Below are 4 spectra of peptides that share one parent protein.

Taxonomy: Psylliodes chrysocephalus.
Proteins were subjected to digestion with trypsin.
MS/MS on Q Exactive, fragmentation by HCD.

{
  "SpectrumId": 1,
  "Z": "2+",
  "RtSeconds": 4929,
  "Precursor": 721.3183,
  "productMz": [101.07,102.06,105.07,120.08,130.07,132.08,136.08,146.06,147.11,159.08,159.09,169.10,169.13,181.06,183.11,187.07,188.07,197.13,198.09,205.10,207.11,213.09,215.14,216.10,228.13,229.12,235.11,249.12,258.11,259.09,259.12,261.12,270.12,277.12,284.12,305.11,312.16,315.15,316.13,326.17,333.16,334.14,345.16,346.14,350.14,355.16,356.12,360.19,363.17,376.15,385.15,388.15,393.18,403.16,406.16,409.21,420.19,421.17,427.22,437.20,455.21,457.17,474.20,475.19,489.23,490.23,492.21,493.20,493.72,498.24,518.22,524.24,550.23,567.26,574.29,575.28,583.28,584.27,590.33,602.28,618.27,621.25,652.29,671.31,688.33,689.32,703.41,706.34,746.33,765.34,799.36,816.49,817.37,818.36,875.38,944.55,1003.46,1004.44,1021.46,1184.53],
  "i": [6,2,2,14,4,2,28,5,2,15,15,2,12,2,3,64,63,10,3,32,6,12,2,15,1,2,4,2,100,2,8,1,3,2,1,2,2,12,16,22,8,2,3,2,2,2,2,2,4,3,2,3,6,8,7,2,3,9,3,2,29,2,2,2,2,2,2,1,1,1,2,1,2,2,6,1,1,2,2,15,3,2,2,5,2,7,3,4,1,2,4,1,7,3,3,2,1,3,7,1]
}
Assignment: DAAYPVEEFSQW
How sure: 0.99
Interpreted peaks:
101.07  imm(Q)
102.06  imm(E)
120.08  imm(F)
136.08  imm(Y)
159.08  a2
159.09  imm(W)
169.13  internal-PV-CO
187.07  b2
197.13  internal-PV
198.09  internal-SQ-H2O
205.10  y1
207.11  internal-AY-CO
216.10  internal-SQ
229.12  internal-VE
235.11  internal-AY
249.12  internal-EF-CO
258.11  b3
261.12  internal-YP
277.12  internal-EF
315.15  y2-H2O
316.13  y2-NH3
326.17  internal-PVE
333.16  y2
345.16  internal-FSQ-H2O
360.19  internal-YPV
363.17  internal-FSQ
388.15  internal-EEF-H2O
393.18  a4
403.16  b4-H2O
406.16  internal-EEF
420.19  y3
421.17  b4
455.21  internal-PVEE
489.23  internal-YPVE
490.23  a5
492.21  internal-EFSQ
493.20  internal-EEFS
518.22  b5
550.23  y4-NH3
567.26  y4
602.28  internal-PVEEF
689.32  internal-PVEEFS
746.33  b7
875.38  b8
1003.46  y8-H2O
1004.44  b9-H2O
1021.46  y8
1184.53  y9

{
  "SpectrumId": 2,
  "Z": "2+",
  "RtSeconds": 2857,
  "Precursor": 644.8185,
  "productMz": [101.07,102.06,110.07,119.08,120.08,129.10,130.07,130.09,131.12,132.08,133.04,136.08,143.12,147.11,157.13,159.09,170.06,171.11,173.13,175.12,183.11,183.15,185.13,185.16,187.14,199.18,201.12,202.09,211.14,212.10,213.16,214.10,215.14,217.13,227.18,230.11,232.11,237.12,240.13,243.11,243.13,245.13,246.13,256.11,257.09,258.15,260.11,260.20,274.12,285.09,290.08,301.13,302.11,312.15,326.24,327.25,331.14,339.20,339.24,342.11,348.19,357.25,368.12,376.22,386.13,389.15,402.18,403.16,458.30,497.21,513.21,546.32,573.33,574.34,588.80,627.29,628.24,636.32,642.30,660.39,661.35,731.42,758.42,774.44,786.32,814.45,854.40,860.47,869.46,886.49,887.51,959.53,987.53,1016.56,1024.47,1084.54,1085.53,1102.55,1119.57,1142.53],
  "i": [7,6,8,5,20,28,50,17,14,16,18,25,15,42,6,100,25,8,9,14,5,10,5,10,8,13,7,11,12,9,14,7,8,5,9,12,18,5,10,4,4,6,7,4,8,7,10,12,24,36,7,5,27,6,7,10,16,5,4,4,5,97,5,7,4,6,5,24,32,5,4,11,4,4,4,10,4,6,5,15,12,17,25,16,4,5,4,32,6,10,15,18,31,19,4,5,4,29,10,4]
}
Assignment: WDTQNWTPLK
How sure: 0.99
Interpreted peaks:
101.07  imm(Q)
129.10  y1-H2O
130.09  y1-NH3
147.11  y1
159.09  imm(W)
260.20  y2
274.12  a2
302.11  b2
339.24  y3-H2O
357.25  y3
402.18  internal-NWT
403.16  b3
458.30  y4
513.21  b4-H2O
628.24  b5-NH3
758.42  y6
886.49  y7
987.53  y8
1084.54  y9-H2O
1085.53  y9-NH3
1102.55  y9
1142.53  b9

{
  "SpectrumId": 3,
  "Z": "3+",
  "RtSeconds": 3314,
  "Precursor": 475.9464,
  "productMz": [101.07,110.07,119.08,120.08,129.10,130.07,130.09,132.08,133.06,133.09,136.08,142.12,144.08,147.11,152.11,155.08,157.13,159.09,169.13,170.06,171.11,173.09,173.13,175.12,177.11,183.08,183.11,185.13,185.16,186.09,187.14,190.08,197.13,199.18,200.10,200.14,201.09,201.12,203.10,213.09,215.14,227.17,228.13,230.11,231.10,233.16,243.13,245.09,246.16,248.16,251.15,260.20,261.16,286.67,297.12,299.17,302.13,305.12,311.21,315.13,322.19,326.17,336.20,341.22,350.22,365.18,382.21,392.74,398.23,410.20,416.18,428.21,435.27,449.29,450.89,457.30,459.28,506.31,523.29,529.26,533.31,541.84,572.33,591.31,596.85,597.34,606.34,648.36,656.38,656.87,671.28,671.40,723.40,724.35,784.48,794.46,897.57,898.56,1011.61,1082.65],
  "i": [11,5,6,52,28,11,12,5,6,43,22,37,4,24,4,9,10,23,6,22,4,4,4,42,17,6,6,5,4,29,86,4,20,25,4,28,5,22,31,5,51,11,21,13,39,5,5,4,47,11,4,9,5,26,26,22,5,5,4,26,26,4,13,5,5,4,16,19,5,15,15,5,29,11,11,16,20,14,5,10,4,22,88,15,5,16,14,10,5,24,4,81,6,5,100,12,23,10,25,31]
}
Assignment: ITQ(deam)ANILVHIFR
How sure: 0.99
Interpreted peaks:
110.07  imm(H)
120.08  imm(F)
173.09  internal-Q(deam)A-CO
175.12  y1
186.09  internal-AN
187.14  a2
197.13  b2-H2O
199.18  internal-IL-CO
200.14  internal-NI-CO
201.09  internal-Q(deam)A
203.10  internal-TQ(deam)-CO
213.09  internal-TQ(deam)-H2O
215.14  b2
227.17  internal-IL
228.13  internal-NI
231.10  internal-TQ(deam)
233.16  internal-IF-CO
251.15  internal-HI
261.16  internal-IF
286.67  y4++
299.17  internal-ANI
302.13  internal-TQ(deam)A
315.13  internal-Q(deam)AN
322.19  y2
326.17  b3-H2O
336.20  y5++
341.22  internal-NIL
350.22  internal-LVH
392.74  y6++
416.18  internal-TQ(deam)AN
435.27  y3
449.29  y7++
506.31  y8++
529.26  b5
533.31  y9-NH3++
572.33  y4
606.34  y10++
648.36  y11-NH3++
656.87  y11++
671.40  y5
784.48  y6
897.57  y7
1011.61  y8
1082.65  y9

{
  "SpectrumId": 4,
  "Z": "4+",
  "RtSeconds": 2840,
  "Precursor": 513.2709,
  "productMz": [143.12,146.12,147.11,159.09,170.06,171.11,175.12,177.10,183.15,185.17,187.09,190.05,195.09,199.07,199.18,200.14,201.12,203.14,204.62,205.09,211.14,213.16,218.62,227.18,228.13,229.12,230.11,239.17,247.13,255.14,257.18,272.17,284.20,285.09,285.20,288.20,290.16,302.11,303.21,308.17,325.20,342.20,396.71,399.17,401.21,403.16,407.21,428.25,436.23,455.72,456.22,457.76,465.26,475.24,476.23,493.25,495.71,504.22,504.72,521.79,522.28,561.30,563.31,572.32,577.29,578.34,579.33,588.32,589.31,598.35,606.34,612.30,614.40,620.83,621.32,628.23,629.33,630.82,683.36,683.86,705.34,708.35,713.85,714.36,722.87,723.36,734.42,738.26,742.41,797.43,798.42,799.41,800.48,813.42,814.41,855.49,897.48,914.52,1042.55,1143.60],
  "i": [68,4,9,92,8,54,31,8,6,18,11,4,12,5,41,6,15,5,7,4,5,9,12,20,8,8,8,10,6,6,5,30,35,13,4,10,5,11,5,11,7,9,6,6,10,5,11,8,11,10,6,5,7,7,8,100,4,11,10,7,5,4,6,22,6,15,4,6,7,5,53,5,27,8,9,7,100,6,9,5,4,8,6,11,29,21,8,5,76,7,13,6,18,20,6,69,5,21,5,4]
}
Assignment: HGIQGLWDTQNWTPLKR
How sure: 0.99
Interpreted peaks:
159.09  imm(W)
175.12  y1
195.09  b2
200.14  y3-NH3++
218.62  b4++
247.13  b5++
257.18  y4++
290.16  b3-H2O
303.21  y2
308.17  b3
436.23  b4
475.24  b5-H2O
476.23  b5-NH3
493.25  b5
521.79  y8++
563.31  y9-H2O++
572.32  y9++
578.34  a6
589.31  b6-NH3
606.34  b6
614.40  y5
620.83  y10-H2O++
621.32  y10-NH3++
714.36  y11-NH3++
722.87  y11++
799.41  y13-NH3++
800.48  y6
914.52  y7

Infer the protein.
Uncharacterized protein (PSYICH_LOCUS1702, A0A9P0CBI3).

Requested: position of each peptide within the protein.
ITQANILVHIFR (97-108), DAAYPVEEFSQW (175-186), HGIQGLWDTQNWTPLKR (214-230), WDTQNWTPLK (220-229).

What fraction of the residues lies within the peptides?
41 of 375 residues; coverage 11%.